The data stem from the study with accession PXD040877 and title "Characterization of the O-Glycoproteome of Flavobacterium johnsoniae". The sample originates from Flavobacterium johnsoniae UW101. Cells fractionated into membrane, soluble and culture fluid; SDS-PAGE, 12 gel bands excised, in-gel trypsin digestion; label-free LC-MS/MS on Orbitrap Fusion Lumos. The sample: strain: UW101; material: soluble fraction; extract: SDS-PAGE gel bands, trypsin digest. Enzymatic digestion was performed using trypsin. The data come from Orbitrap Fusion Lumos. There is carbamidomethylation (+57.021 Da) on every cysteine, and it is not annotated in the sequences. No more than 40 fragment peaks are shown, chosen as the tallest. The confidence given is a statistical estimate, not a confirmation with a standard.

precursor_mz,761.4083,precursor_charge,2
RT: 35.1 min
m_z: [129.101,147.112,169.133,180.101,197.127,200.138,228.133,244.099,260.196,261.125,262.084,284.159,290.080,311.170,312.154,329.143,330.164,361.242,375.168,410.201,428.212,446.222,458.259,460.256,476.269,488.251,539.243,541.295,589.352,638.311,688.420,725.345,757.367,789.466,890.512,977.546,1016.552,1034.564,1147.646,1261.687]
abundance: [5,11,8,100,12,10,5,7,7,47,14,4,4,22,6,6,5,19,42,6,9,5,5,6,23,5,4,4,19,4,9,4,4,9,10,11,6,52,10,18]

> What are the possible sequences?
1. LM[+15.9949]NLGSTTVIDTLK [99%]

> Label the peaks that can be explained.
147.11 (y1) | 260.20 (y2) | 361.24 (y3) | 476.27 (y4) | 589.35 (y5) | 688.42 (y6) | 789.47 (y7) | 890.51 (y8) | 977.55 (y9) | 1034.56 (y10) | 1147.65 (y11) | 1261.69 (y12) | 261.13 (b2) | 375.17 (b3) | 488.25 (b4) | 129.10 (y1-18) | 458.26 (y4-18) | 1016.55 (y10-18) | 197.13 (b2-64) | 311.17 (b3-64) | 460.26 (a4) | 200.14 (internal NL-28) | 228.13 (internal NL) | 262.08 (internal M[+15.9949]N) | 312.15 (internal IDT-18) | 330.16 (internal IDT)

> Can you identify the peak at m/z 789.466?
At m/z 789.466: y7, corresponding to the last 7 residues (TVIDTLK), charge 1+.

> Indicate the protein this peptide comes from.
Methionyl-tRNA formyltransferase (fmt, A5FNN7), residues 170 to 183.

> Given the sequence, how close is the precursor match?
A theoretical m/z of 761.4133 puts the error at -6.5 ppm.